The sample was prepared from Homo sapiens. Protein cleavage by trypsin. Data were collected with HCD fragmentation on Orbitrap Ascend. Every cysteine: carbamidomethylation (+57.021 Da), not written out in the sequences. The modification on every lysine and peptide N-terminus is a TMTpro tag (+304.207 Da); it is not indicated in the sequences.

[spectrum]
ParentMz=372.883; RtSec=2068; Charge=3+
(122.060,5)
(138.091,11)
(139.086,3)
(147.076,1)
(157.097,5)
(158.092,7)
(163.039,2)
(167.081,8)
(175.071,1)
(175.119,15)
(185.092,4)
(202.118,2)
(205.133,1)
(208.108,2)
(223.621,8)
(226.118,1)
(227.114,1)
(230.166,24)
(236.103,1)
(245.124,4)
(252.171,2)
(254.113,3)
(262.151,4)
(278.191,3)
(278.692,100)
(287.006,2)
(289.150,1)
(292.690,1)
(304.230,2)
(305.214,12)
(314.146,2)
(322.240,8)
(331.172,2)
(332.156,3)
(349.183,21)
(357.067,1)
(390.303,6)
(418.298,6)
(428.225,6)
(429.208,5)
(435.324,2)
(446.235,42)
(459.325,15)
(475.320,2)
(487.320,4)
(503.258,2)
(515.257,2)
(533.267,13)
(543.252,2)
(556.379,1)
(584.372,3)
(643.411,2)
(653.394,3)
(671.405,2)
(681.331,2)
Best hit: LS(-18.01)PSPSSR (confidence 0.90)
Mods: dehydration on S2
Elemental formula: C42[13C]7H82N12[15N]2O15
Intensity explained: 54%
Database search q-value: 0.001
Order not fixed by the main ion series: none
Ion assignments:
int S(-18.01)P-CO	139.086
int SS-CO	147.076
int PS-CO	157.097
y1-NH3	158.092
int S(-18.01)P	167.081
int SS	175.071
y1	175.119
int PS	185.092
y4 2+	223.621
int S(-18.01)PS-H2O	236.103
y2-NH3	245.124
int S(-18.01)PS	254.113
y2	262.151
intact tag	305.214
y3-H2O	331.172
y3-NH3	332.156
y3	349.183
a1	390.303
b1	418.298
y4-H2O	428.225
y4-NH3	429.208
y4	446.235
a2	459.325
b2	487.320
y5-H2O	515.257
y5	533.267
a3	556.379
b3	584.372
a4	643.411
b4-H2O	653.394
b4	671.405
y7-H2O	681.331